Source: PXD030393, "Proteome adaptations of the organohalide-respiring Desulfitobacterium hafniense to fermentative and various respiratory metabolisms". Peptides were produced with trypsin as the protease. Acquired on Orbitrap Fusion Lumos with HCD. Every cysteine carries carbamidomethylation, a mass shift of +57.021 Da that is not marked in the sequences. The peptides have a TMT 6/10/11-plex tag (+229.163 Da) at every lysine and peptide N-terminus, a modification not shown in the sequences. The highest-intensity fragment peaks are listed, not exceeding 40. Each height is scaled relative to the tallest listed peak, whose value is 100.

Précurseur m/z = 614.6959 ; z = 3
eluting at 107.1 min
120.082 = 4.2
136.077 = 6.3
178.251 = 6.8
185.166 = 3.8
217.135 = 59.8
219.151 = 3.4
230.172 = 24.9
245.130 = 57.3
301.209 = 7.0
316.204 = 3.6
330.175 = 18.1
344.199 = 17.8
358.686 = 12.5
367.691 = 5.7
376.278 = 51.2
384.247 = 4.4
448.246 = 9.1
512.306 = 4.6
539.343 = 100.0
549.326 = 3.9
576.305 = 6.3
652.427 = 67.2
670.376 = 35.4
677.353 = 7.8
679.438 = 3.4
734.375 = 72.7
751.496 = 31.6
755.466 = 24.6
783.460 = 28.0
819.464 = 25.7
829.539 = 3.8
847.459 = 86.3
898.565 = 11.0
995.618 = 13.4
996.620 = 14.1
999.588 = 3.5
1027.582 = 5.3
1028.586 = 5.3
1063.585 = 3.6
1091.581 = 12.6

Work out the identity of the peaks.
imm. F 120.082, imm. Y 136.077, int PF-CO 217.135, intact tag 230.172, int PF 245.130, b1 301.209, int PFV 344.199, y1 376.278, b2-CH4SO 384.247, b2 448.246, b3-CH4SO 512.306, y2 539.343, b3 576.305, y3 652.427, b5-CH4SO 670.376, b4 677.353, b5 734.375, y4 751.496, b6-CH4SO 783.460, a6 819.464, b6 847.459, y5 898.565, y6 995.618, y6 13C 996.620, b8-CH4SO 1027.582, b8-CH4SO 13C 1028.586, a8 1063.585, b8 1091.581

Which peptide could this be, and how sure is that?
1) AM(ox)QTGLPFVLYK [0.99]

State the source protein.
Riboflavin biosynthesis protein RibD (Dhaf_2808, B8FXB3), residues 142 to 153.